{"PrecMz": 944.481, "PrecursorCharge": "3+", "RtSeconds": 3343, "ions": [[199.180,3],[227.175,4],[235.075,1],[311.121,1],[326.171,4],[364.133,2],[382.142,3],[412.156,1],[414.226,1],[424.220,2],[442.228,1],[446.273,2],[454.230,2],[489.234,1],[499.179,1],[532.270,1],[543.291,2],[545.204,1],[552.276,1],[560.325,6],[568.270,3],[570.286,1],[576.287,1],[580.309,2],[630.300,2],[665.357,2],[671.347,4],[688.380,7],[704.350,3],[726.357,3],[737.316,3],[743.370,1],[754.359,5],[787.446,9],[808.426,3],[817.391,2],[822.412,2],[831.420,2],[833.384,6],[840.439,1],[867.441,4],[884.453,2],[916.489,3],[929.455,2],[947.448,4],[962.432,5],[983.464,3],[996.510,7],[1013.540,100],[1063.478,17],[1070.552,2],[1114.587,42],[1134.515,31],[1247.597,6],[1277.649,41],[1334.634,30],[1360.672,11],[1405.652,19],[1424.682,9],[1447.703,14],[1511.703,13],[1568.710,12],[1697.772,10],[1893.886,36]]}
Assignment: EAAGLQLALAPVEYASLATEEQTHYR
Match probability: 99%
Modifications: none | Chemical formula: C125H195N33O42 | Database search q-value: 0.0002 | Precursor neutral mass: 2830.421 Da | Order not shown by the fragments: E1-L5, L7-A10, P11-V12, E13-Y14, T23-R26
Peak labels: 326.17 internal-PVE, 424.22 b5-18, 442.23 b5, 489.23 internal-PVEY, 552.28 b6-18, 570.29 b6, 576.29 y4, 665.36 b7-18, 704.35 y5, 833.38 y6, 947.45 y16^2+, 962.43 y7, 1063.48 y8, 1134.52 y9, 1247.60 y10, 1334.63 y11, 1405.65 y12, 1697.77 y14, 1893.89 y16
Probably mixed in: LLFSM(+15.99)YTPEVQNWLK, charge 2, m/z 942.98; its peaks: 227.18 b2, 446.27 y3, 688.38 y5, 787.45 y6, 916.49 y7, 1013.54 y8, 1114.59 y9, 1277.65 y10, 1424.68 y11

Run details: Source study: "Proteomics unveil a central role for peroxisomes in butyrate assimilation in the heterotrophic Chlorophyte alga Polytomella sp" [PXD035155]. This one is from Polytomella sp. SAG 198.80. Sample conditions: strain: SAG 198.80; material: cells; medium: HBP medium with butyrate (1 gC/L); time: exponential growth phase. Enzymatic digestion was performed using trypsin. Instrument: Q Exactive HF.